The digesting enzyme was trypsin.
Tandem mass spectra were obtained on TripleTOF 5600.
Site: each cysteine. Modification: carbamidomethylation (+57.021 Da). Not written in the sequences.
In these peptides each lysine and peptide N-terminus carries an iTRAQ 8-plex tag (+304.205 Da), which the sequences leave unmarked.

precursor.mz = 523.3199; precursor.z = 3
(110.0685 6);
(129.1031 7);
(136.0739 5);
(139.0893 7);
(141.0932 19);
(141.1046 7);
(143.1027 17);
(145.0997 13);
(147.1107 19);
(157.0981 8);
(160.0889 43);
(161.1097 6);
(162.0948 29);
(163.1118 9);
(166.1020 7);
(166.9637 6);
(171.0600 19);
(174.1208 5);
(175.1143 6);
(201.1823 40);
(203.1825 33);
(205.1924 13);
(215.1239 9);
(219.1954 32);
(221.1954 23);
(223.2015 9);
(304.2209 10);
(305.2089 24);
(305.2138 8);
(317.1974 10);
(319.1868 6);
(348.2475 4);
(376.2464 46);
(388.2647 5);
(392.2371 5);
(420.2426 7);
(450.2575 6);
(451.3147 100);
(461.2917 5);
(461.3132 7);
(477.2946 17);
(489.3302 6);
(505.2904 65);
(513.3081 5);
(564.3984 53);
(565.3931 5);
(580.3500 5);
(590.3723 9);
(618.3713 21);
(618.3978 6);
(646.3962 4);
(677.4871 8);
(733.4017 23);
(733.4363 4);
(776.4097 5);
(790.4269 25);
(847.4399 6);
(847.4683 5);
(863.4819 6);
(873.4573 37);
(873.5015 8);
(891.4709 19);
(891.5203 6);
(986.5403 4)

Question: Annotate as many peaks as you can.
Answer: 451.3147 [y1 +K], 564.3984 [y2 +L], 677.4871 [y3 +I], 376.2464 [b1 +A], 505.2904 [b2 +E], 618.3713 [b3 +L], 733.4017 [b4 +D], 790.4269 [b5 +G], 891.4709 [b6 +T], 873.4573 [b6-H2O], 986.5403 [b7-H2O], 477.2946 [a2], 590.3723 [a3], 305.2138 [tag ion]

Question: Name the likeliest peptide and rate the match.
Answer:
#1 AELDGTILK	99%

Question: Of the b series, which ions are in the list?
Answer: b1, b2, b3, b4, b5 and b6.